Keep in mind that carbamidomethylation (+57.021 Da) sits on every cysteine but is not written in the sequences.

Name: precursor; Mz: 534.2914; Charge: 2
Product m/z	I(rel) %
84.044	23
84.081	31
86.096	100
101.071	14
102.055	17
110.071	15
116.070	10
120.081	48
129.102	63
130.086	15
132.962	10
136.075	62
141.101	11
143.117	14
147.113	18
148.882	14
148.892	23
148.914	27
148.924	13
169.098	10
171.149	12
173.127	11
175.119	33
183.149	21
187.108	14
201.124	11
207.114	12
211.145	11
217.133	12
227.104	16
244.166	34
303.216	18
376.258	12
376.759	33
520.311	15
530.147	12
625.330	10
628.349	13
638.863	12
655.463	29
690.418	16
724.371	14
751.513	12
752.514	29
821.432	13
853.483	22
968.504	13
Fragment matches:
- 147.113: y1
- 244.166: y2
- 520.311: y4
- 690.418: y6
- 853.483: y7
- 968.504: y8
- 129.102: y1-H2O
- 130.086: y1-NH3
- 187.108: a2
- 84.081: immonium K-NH3
- 86.096: immonium L/I
- 136.075: immonium Y
Peptide call: VDYAVYLPK
Assignment confidence: firm, 99%
Formula: C52H78N10O14 | Calculated mass: 1066.5699 Da | Precursor error: -1.5 ppm | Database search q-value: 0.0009 | Precursor neutral mass: 1066.568 Da | Stretches of unproven order: A4-V5, Y6-L7

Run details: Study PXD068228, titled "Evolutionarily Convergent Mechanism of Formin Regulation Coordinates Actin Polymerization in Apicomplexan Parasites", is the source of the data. organism=Toxoplasma gondii ME49. Proteins were digested with trypsin. Acquisition was done on Orbitrap Eclipse.